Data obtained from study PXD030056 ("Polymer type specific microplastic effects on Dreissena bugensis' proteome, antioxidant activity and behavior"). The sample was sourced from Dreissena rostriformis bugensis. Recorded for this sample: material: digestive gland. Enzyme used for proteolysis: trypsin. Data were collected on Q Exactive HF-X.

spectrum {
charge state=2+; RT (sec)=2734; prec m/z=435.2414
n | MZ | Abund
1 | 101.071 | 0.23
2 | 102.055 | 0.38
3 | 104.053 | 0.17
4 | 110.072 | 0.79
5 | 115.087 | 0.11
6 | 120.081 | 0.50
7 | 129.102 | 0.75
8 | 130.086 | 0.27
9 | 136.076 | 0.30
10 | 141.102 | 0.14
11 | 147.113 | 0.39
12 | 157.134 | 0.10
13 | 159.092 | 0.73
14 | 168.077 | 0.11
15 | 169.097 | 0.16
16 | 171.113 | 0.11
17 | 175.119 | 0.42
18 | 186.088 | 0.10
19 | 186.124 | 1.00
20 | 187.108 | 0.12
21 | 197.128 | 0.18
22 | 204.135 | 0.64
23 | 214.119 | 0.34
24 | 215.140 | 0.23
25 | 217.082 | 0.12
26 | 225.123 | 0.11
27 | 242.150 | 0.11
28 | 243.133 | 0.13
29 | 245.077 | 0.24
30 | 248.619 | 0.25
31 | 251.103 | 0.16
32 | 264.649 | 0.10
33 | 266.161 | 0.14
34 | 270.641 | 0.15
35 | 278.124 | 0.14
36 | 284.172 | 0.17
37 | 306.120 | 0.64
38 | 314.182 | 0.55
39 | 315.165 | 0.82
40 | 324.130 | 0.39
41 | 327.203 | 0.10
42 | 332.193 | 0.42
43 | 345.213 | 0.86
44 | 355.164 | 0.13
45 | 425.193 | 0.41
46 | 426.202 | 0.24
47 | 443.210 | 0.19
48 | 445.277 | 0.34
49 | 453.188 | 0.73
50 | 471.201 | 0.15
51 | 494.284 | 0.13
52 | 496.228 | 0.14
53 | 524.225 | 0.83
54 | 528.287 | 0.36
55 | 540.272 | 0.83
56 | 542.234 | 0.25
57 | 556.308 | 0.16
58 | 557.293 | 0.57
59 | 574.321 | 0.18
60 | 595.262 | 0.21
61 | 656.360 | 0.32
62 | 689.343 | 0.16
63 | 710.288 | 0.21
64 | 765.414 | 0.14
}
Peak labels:
- y1 +K, 147.113
- y3 +PT, 345.213
- y5 +PD, 557.293
- y6 +V, 656.360
- b2 +NV, 214.119
- y1-H2O, 129.102
- y1-NH3, 130.086
- y3-H2O, 327.203
- y4-NH3, 443.210
- y5-NH3, 540.272
- a2, 186.124
Possible identities: {"NVVPDPTK": "very high, 99%"}
Mods: none | Molecular formula: C38H64N10O13 | Theoretical neutral mass: 868.4654 Da | Bonds covered: 4 of 7 | Measured neutral mass: 868.468 Da | Residues the ladder does not order: N1-V2, P4-D5, P6-T7
Probably co-isolated: EGHFAADEIQGK/3 at m/z 434.54, with y2 204.135, b3 324.130, y3 332.193, y4 445.277, b4 471.201, b5 542.234, y5 574.321, y6 689.343